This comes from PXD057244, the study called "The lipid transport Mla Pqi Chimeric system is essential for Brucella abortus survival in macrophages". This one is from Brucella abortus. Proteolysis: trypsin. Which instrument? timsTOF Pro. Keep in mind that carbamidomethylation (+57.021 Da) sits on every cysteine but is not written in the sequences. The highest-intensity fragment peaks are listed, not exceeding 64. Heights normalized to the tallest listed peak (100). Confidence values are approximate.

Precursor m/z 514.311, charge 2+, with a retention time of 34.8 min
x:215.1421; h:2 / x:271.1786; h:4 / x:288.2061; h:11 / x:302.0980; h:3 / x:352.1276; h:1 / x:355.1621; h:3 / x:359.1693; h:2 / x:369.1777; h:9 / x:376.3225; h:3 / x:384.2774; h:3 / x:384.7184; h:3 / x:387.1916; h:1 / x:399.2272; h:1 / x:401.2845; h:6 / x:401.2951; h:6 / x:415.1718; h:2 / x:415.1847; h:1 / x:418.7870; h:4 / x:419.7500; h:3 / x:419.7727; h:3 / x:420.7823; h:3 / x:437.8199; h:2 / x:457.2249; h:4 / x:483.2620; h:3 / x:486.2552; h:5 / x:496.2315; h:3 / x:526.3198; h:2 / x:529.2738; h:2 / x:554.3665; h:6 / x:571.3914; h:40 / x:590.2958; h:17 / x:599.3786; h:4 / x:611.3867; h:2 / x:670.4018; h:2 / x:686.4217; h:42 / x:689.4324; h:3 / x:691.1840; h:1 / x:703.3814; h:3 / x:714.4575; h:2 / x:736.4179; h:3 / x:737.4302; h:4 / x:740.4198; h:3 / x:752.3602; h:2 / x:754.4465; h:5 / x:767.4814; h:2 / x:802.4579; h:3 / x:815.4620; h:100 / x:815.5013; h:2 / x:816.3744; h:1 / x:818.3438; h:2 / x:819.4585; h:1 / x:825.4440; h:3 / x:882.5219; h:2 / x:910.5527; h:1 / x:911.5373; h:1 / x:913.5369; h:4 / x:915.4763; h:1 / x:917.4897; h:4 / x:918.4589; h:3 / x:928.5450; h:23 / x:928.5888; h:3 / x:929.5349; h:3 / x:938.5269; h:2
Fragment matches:
288.2061 y2
401.2845 y3
571.3914 y5
686.4217 y6
815.4620 y7
928.5450 y8
457.2249 b4
740.4198 b7
271.1786 y2-NH3
554.3665 y5-NH3
399.2272 y7-H2O^2
496.2315 b5-H2O
302.0980 internal-EDG
415.1847 internal-LEDG
Matches:
  VLEDGIILR - confident
Backbone bonds with an ion: 6 of 8
Organism: Brucella abortus
Measured neutral mass: 1026.607 Da